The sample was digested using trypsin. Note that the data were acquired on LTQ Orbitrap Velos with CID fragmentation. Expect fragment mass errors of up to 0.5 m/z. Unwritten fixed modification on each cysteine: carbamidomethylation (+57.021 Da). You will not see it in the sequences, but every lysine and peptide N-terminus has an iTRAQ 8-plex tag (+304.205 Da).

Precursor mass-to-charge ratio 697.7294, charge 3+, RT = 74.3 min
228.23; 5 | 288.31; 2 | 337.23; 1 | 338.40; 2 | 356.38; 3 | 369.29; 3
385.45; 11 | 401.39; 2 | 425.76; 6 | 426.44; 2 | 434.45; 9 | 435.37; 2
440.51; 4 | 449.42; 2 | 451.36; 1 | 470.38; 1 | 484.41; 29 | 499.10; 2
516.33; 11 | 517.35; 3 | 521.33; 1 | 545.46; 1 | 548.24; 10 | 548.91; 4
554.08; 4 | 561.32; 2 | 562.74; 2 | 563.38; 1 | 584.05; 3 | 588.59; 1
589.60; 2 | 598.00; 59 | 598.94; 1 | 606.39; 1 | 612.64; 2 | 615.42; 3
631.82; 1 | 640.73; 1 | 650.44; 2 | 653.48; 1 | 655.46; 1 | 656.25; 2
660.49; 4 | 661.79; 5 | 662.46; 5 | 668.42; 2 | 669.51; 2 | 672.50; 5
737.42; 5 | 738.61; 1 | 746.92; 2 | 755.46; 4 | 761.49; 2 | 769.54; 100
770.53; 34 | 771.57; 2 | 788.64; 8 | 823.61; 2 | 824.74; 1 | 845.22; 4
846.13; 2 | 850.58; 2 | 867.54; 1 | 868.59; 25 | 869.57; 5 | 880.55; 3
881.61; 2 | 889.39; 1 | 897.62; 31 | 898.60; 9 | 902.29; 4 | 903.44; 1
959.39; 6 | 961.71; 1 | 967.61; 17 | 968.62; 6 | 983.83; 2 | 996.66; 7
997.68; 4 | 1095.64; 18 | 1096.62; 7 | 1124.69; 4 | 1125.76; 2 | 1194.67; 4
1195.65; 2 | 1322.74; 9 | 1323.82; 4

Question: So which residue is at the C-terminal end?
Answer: It is arginine (R).

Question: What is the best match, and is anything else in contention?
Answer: ESFSLVQVQPGVDIIR
Reliability: 99%
Alternatives: none

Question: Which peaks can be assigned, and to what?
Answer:
516.33  y4
615.42  y5 +V
672.50  y6 +G
769.54  y7 +P
385.45  y7^2
897.62  y8 +Q
996.66  y9 +V
499.10  y9^2
1124.69  y10 +Q
434.45  b1 +E
668.42  b3 +SF
755.46  b4 +S
868.59  b5 +L
967.61  b6 +V
484.41  b6^2
1095.64  b7 +Q
548.24  b7^2
1194.67  b8 +V
598.00  b8^2
1322.74  b9 +Q
788.64  b12^2 +PGV
880.55  y8-NH3
737.42  b4-H2O
850.58  b5-H2O
435.37  b1 isotope
517.35  y4 isotope
738.61  b4-H2O isotope
770.53  y7 isotope
869.57  b5 isotope
881.61  y8-NH3 isotope
898.60  y8 isotope
968.62  b6 isotope
997.68  y9 isotope
1096.62  b7 isotope
1125.76  y10 isotope
1195.65  b8 isotope
1323.82  b9 isotope

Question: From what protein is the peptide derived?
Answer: Large proline-rich protein BAG6 (Bag6, Q6MG49, Rattus norvegicus), residues 835 to 850; the same sequence is also encoded elsewhere (other genes: 1).